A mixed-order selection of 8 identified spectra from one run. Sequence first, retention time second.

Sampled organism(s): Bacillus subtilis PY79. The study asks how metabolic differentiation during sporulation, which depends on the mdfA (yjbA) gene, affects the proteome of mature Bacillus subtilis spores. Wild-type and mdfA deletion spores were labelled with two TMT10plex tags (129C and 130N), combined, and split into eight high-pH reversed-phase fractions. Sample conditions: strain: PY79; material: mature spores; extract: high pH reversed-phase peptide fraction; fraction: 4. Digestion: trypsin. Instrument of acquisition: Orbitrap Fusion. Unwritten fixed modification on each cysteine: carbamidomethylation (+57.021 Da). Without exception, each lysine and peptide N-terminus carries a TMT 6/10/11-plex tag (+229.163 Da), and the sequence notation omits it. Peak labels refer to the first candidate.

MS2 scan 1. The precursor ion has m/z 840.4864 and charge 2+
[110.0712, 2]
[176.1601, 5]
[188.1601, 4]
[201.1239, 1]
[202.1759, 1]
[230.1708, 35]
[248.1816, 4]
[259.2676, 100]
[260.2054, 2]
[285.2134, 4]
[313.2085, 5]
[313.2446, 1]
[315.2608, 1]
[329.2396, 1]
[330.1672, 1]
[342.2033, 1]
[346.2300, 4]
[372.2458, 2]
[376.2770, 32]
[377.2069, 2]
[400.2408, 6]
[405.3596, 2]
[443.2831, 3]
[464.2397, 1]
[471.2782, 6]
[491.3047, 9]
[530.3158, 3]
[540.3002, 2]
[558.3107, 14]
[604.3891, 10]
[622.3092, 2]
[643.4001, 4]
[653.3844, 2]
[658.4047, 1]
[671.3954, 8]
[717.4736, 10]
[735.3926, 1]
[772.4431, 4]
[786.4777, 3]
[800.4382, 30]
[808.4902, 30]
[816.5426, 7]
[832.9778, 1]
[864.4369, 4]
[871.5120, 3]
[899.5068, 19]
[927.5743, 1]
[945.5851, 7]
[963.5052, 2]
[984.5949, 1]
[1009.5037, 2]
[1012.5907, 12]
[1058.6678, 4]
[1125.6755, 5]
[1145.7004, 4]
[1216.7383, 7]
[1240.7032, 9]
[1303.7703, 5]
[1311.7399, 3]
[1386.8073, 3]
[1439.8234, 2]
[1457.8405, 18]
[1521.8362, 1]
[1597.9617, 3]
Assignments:
376.2770,y1
491.3047,y2
604.3891,y3
717.4736,y4
816.5426,y5
945.5851,y6
1058.6678,y7
1145.7004,y8
1216.7383,y9
1303.7703,y10
377.2069,b1
464.2397,b2
622.3092,b4
735.3926,b5
864.4369,b6
963.5052,b7
927.5743,y6-H2O
400.2408,b2-CH4SO
471.2782,b3-CH4SO
558.3107,b4-CH4SO
671.3954,b5-CH4SO
800.4382,b6-CH4SO
899.5068,b7-CH4SO
1012.5907,b8-CH4SO
1125.6755,b9-CH4SO
1240.7032,b10-CH4SO
808.4902,p-CH4SO^2
330.1672,SIE internal
342.2033,IEV internal
230.1708,whole tag
Assignment: M[Oxidation]SASIEVLLDK
Confidence: 99%
Other contenders: none
Elution time: 73.6 minutes

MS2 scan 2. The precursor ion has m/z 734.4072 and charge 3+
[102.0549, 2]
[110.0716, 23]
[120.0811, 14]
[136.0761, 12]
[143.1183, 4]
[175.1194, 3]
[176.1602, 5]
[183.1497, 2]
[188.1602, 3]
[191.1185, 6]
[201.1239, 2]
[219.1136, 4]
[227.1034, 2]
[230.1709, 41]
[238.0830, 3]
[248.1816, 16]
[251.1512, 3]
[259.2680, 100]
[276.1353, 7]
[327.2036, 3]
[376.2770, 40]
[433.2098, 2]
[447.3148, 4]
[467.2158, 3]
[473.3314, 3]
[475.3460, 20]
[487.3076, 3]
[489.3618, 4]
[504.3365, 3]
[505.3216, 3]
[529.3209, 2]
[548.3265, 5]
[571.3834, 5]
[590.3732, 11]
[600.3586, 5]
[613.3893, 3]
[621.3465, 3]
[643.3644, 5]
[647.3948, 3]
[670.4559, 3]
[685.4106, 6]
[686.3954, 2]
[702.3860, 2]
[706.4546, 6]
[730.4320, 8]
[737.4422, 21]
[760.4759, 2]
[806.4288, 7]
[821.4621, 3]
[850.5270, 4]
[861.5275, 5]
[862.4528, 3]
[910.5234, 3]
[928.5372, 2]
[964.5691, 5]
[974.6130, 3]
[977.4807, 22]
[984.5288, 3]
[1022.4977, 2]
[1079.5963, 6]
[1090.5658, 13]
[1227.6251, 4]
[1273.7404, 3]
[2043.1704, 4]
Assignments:
376.2770,y1
548.3265,y3
647.3948,y4
760.4759,y5
861.5275,y6
974.6130,y7
529.3209,b3
600.3586,b4
862.4528,b6
977.4807,b7
1090.5658,b8
1227.6251,b9
102.0549,imm E
110.0716,imm H
120.0811,imm F
230.1709,whole tag
Assignment: GIEAFDDLHITLVGDK
Confidence: 90%
Other contenders: none
Elution time: 88.7 minutes

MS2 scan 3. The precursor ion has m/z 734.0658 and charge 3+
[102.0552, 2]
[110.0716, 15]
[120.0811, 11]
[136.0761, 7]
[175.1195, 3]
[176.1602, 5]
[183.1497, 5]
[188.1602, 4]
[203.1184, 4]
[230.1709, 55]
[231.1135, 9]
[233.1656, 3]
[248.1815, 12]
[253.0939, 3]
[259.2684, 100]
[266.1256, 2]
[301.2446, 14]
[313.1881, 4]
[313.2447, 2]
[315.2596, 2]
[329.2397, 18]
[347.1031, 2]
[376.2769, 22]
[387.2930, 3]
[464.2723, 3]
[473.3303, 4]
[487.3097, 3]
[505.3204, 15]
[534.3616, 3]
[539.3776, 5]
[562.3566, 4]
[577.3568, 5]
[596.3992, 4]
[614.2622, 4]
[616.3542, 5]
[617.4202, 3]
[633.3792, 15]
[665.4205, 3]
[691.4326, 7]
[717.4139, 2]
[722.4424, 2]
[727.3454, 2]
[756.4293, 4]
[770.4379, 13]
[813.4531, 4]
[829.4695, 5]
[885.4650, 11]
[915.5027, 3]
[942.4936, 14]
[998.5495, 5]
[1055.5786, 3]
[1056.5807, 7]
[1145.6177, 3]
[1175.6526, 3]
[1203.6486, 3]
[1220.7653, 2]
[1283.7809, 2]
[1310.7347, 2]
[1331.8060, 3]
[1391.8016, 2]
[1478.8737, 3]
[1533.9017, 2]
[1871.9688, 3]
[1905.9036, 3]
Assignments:
376.2769,y1
505.3204,y2
633.3792,y3
770.4379,y4
885.4650,y5
998.5495,y6
1145.6177,y7
1871.9688,y14
329.2397,b1
539.3776,b3
596.3992,b4
756.4293,b5
813.4531,b6
942.4936,b7
1055.5786,b8
487.3097,y2-H2O
616.3542,y3-NH3
301.2446,a1
347.1031,CGE internal
614.2622,PIGCGE internal
102.0552,imm E
110.0716,imm H
120.0811,imm F
230.1709,whole tag
Assignment: VPIGCGELFIDHQEK
Confidence: 99%
Other contenders: none
Elution time: 67.3 minutes

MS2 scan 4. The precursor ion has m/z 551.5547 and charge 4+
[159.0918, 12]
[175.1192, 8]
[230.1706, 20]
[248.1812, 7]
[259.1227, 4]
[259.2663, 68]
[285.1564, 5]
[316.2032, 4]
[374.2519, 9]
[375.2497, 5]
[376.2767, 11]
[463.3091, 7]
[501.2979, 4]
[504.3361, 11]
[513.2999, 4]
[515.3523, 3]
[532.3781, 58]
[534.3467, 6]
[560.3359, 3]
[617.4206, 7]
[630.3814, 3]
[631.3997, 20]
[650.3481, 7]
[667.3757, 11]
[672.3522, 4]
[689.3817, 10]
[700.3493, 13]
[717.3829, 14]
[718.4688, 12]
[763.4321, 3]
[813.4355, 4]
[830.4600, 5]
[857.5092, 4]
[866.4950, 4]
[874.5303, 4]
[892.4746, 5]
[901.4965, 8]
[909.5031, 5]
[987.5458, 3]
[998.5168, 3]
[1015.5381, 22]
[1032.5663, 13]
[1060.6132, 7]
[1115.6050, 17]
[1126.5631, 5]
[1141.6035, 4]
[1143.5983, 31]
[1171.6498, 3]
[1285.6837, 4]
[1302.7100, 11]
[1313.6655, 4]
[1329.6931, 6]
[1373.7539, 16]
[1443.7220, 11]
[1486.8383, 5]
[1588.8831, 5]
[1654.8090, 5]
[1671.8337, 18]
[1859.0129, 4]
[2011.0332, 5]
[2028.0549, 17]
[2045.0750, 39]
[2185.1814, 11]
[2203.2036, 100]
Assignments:
175.1192,y1
532.3781,y2
874.5303,y5
1060.6132,y6
1302.7100,y8
1373.7539,y9
1486.8383,y10
1859.0129,y13
501.2979,b2
830.4600,b5
901.4965,b6
1015.5381,b7
1143.5983,b8
1443.7220,b10
1671.8337,b12
515.3523,y2-NH3
630.3814,y3-NH3
857.5092,y5-NH3
1171.6498,y7-NH3
1285.6837,y8-NH3
700.3493,b4-NH3
813.4355,b5-NH3
998.5168,b7-NH3
1126.5631,b8-NH3
1654.8090,b12-NH3
560.3359,a3
987.5458,a7
1115.6050,a8
2203.2036,p
159.0918,imm W
230.1706,whole tag
Assignment: DRSEIANQWNLDKR
Confidence: 99%
Other contenders: none
Elution time: 42.0 minutes

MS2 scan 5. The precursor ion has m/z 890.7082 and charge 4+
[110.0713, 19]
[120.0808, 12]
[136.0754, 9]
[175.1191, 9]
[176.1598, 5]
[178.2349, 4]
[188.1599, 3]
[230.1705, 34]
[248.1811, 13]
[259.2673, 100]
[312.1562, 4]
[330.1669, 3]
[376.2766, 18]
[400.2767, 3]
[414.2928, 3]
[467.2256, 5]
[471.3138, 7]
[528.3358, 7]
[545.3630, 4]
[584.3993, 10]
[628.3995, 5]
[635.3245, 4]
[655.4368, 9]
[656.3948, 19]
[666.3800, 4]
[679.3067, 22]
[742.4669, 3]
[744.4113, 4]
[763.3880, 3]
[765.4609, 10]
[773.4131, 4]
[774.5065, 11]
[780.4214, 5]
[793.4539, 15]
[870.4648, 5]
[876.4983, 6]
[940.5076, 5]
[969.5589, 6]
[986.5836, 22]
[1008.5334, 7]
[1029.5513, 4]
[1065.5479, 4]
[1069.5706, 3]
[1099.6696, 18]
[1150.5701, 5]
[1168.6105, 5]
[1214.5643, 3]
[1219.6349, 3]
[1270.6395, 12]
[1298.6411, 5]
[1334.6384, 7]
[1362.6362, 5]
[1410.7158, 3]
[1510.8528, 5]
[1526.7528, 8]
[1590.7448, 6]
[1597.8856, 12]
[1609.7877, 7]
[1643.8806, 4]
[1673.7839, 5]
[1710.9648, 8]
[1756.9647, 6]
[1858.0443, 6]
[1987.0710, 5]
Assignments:
175.1191,y1
774.5065,y4
986.5836,y6
1099.6696,y7
1643.8806,y12
1756.9647,y13
414.2928,b2
528.3358,b3
656.3948,b4
793.4539,b5
1214.5643,b9
1065.5479,b17^2
969.5589,y6-NH3
1150.5701,b9-CH4SO
1410.7158,b11-CH4SO
628.3995,a4
765.4609,a5
312.1562,IDT-H2O internal
330.1669,IDT internal
110.0713,imm H
120.0808,imm F
230.1705,whole tag
Assignment: ALNQHM[Oxidation]GCGFIDTILVNSEDIPDEIKR
Confidence: 90%
Other contenders: none
Elution time: 90.8 minutes

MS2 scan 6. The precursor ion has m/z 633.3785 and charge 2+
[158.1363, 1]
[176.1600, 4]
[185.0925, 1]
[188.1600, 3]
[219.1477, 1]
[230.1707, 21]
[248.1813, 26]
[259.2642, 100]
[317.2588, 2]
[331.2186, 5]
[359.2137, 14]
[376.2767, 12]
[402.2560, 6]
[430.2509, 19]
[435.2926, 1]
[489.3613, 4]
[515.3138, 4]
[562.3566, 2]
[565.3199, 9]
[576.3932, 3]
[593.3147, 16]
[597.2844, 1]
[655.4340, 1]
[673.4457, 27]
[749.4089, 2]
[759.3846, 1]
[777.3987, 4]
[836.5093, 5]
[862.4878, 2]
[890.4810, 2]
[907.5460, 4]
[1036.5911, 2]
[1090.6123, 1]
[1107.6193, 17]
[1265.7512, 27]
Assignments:
376.2767,y1
489.3613,y2
576.3932,y3
673.4457,y4
836.5093,y5
907.5460,y6
359.2137,b1
430.2509,b2
593.3147,b3
777.3987,b5
890.4810,b6
655.4340,y4-H2O
759.3846,b5-H2O
331.2186,a1
402.2560,a2
565.3199,a3
749.4089,a5
862.4878,a6
1265.7512,p
230.1707,whole tag
Assignment: EAYPSIK
Confidence: 99%
Other contenders: none
Elution time: 40.6 minutes

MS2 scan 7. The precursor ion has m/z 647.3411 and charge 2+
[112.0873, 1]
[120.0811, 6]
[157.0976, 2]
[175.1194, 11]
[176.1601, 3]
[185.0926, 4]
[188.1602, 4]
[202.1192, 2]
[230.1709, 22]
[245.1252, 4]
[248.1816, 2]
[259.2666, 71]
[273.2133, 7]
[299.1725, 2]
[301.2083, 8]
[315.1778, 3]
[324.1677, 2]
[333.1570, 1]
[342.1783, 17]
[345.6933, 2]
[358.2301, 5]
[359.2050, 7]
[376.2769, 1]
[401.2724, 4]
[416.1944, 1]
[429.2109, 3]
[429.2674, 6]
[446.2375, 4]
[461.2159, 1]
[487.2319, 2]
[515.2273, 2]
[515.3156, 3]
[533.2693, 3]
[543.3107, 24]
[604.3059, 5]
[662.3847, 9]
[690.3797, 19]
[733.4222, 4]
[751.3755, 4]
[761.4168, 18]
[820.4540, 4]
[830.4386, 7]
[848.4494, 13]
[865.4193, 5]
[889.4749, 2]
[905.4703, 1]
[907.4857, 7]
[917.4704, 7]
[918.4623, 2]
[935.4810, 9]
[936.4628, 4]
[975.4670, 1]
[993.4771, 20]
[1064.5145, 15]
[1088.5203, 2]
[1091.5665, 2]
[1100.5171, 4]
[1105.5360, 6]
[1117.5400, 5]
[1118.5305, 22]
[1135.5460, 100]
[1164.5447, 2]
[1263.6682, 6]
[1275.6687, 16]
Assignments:
175.1194,y1
359.2050,y3
446.2375,y4
533.2693,y5
604.3059,y6
751.3755,y7
865.4193,y8
936.4628,y9
993.4771,y10
301.2083,b1
358.2301,b2
429.2674,b3
543.3107,b4
690.3797,b5
761.4168,b6
848.4494,b7
935.4810,b8
245.1252,y2-NH3
342.1783,y3-NH3
429.2109,y4-NH3
975.4670,y10-H2O
830.4386,b7-H2O
917.4704,b8-H2O
918.4623,b8-NH3
273.2133,a1
401.2724,a3
515.3156,a4
662.3847,a5
733.4222,a6
820.4540,a7
907.4857,a8
333.1570,ANF internal
112.0873,imm R-NH3
120.0811,imm F
230.1709,whole tag
Assignment: AGANFASSPSR
Confidence: 99%
Other contenders: none
Elution time: 24.9 minutes

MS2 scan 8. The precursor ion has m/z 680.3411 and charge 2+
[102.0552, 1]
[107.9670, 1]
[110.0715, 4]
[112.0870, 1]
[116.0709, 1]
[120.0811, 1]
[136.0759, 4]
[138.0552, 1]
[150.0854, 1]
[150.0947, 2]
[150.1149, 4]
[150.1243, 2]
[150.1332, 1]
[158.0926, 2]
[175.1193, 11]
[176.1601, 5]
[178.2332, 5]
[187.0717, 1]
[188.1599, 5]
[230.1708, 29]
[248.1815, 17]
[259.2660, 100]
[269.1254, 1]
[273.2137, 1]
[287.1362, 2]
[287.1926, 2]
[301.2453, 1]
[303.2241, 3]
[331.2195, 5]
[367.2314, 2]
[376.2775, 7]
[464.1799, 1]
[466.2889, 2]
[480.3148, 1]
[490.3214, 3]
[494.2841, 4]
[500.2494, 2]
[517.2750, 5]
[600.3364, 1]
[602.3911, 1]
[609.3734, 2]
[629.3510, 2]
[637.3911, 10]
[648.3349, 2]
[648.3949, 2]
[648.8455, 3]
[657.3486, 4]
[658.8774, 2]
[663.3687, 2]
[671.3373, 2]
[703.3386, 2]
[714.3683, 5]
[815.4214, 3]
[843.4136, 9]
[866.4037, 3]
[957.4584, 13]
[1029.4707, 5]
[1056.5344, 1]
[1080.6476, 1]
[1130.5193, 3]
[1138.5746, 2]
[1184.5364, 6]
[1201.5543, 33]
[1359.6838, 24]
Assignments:
175.1193,y1
517.2750,y4
703.3386,y6
866.4037,y7
1029.4707,y8
331.2195,b1
494.2841,b2
657.3486,b3
714.3683,b4
843.4136,b5
957.4584,b6
1056.5344,b7
158.0926,y1-NH3
287.1362,y2-NH3
500.2494,y4-NH3
303.2241,a1
466.2889,a2
629.3510,a3
815.4214,a5
671.3373,p-H2O^2
1359.6838,p
464.1799,YGEN internal
102.0552,imm E
112.0870,imm R-NH3
136.0759,imm Y
230.1708,whole tag
Assignment: TYYGENVER
Confidence: 99%
Other contenders: none
Elution time: 27.8 minutes